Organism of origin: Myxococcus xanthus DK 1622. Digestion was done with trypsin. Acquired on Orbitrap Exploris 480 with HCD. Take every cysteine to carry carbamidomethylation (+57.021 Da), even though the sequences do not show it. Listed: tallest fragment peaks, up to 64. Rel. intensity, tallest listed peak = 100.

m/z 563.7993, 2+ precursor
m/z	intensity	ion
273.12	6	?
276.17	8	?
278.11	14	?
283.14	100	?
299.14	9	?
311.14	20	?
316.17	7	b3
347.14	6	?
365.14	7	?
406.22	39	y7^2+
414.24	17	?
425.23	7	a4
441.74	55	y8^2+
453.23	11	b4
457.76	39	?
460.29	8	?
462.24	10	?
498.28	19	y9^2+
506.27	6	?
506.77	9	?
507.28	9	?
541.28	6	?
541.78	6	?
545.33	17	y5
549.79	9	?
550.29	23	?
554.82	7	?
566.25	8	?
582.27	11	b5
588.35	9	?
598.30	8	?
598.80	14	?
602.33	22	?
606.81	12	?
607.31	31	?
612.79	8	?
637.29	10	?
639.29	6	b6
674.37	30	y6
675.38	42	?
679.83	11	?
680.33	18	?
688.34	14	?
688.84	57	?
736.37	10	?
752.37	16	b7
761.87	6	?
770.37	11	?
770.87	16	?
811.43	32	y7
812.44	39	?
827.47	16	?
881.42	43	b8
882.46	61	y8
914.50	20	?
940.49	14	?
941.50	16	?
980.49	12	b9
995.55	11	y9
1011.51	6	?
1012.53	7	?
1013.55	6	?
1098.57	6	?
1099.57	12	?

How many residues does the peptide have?
Residue count: 10.

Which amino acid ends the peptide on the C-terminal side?
Lysine, symbol K.

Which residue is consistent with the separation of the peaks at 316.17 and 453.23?
The step is 137.06; histidine (H) has residue mass 137.06 and matches it.

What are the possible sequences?
MLAHEGLEVK (near certain)
Likely also present: FYYNSAQHSQALTR, charge 3, m/z 562.61; its peaks: 276.17: y2, 311.14: b2, 460.29: y4, 588.35: y5, 675.38: y6, 812.44: y7, 940.49: y8, 1098.57: y10